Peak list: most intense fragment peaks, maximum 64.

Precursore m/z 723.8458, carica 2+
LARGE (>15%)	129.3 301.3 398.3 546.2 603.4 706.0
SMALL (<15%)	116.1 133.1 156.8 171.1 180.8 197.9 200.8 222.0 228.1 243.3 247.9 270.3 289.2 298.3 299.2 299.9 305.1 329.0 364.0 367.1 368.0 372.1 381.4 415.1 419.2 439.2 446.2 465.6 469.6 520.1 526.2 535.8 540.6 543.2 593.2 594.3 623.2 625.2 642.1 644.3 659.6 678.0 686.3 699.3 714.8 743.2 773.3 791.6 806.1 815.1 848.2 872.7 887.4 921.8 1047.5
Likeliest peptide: AGLGGTGC[Carbamidomethyl]SC[Carbamidomethyl]KPPGK (prob. 0.99)
PTMs: carbamidomethylation on C8 and carbamidomethylation on C10
Theoretical neutral mass: 1445.6755 Da
Precursor mass error: +1.1 ppm
Share of listed intensity explained: 46%
Backbone bonds with an ion: 8 of 14
Observed mass: 1445.677 Da
Explained peaks: 398.3 y4+, 301.3 y3+, 603.4 y12++, 129.3 b2+, 546.2 y10++, 594.3 y12-H2O++, 299.2 b4+, 686.3 y6+, 714.8 prec-H2O++, 439.2 b6-H2O+, 526.2 y5+, 743.2 b9-H2O+

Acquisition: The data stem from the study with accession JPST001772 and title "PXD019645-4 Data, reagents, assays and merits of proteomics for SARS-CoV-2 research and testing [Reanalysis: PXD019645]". The proteins underwent trypsin digestion. Acquisition was done on Orbitrap Fusion Lumos. Fragment tolerance: 0.5 m/z.